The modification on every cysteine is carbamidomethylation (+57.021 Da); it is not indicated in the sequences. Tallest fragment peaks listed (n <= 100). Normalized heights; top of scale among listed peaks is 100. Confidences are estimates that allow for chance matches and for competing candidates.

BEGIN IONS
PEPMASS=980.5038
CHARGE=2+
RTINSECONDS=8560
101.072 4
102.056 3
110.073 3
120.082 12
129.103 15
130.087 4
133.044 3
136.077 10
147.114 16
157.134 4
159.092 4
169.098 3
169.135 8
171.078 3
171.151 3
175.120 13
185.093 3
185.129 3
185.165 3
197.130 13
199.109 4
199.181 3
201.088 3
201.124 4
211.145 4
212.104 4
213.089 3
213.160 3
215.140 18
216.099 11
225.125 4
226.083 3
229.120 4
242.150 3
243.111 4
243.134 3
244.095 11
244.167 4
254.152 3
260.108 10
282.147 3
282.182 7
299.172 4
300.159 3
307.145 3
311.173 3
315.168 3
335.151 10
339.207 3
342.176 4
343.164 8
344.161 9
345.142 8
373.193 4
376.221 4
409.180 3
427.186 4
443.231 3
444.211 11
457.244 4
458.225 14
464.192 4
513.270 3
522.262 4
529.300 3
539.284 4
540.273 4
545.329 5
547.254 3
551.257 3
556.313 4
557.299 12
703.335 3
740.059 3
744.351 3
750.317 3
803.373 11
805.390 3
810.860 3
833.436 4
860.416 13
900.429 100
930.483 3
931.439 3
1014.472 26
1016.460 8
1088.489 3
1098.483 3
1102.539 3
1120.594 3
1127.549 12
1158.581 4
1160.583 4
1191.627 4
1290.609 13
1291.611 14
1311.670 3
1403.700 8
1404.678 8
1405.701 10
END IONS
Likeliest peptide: ITNQ[Deamidated]VIYLNPPIEECR (85%); else ITN[Deamidated]QVIYLNPPIEECR (15%)
The peaks do not settle the modification site.
Modifications: deamidation on Q4
Calculated monoisotopic mass: 1958.9772 Da
Stretches of unproven order: I1-T2, N3-Q4, P11-E13
Fragment matches, taking the likeliest candidate:
175.120	y1
335.151	y2
464.192	y3
803.373	y6
900.429	y7
1014.472	y8
1127.549	y9
1290.609	y10
1403.700	y11
215.140	b2
458.225	b4
557.299	b5
833.436	b7
197.130	b2-18
311.173	b3-18
539.284	b5-18
540.273	b5-17
529.300	a5
185.165	int(VI-28)
201.124	int(Q[Deamidated]V-28)
211.145	int(PI)
212.104	int(NP)
213.160	int(VI)
216.099	int(TN)
225.125	int(IE-18)
229.120	int(Q[Deamidated]V)
243.134	int(IE)
244.095	int(NQ[Deamidated])
343.164	int(NQ[Deamidated]V)
345.142	int(TNQ[Deamidated])
376.221	int(VIY)
444.211	int(TNQ[Deamidated]V)
102.056	Imm-E
133.044	Imm-C(cam)
136.077	Imm-Y
1291.611	y10 iso1

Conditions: Sample: Homo sapiens. Experimental condition: method: Q Exactive, LC-MS/MS. Peptides were generated by digestion with trypsin. Which fragmentation method? HCD.